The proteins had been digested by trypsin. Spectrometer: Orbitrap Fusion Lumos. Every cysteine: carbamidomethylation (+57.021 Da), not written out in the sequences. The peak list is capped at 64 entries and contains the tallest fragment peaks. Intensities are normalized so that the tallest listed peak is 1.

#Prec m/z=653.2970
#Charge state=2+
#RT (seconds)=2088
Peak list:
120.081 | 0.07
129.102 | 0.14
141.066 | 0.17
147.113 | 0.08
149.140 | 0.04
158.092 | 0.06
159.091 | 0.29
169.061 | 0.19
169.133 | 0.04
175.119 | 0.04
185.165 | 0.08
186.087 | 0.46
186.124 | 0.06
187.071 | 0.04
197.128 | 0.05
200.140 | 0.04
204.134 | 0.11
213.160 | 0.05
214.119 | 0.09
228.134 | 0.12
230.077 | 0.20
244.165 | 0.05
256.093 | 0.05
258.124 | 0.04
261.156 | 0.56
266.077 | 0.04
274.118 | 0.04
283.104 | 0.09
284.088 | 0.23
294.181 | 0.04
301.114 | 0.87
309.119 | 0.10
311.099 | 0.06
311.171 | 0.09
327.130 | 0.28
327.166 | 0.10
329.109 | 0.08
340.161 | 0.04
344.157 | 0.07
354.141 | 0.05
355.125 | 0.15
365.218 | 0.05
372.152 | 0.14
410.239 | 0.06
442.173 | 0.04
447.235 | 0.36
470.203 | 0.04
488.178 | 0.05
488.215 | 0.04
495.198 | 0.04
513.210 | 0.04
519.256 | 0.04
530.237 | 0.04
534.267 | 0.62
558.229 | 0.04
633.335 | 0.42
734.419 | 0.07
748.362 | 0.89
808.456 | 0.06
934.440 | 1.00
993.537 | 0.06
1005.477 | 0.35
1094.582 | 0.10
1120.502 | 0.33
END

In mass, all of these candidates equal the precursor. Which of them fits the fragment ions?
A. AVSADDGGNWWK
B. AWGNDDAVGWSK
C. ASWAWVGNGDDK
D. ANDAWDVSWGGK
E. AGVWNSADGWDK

D = ANDAWDVSWGGK. Matches among the b and y ions: 1 for A, 2 for B, 1 for C, 14 for D and 2 for E.

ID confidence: very high, 99%
Labelled peaks:
129.102,y1-H2O
147.113,y1
158.092,a2
159.091,immonium W
169.061,b2-NH3
186.087,b2
186.124,y2-H2O
187.071,internal DA
204.134,y2
230.077,internal ND
258.124,internal AW
261.156,y3
274.118,internal SW
283.104,b3-H2O
284.088,b3-NH3
301.114,b3
344.157,a4
354.141,b4-H2O
355.125,b4-NH3
372.152,b4
447.235,y4
488.178,internal DAWD
488.215,internal WDVS
530.237,a5
534.267,y5
558.229,b5
633.335,y6
748.362,y7
934.440,y8
1005.477,y9
1120.502,y10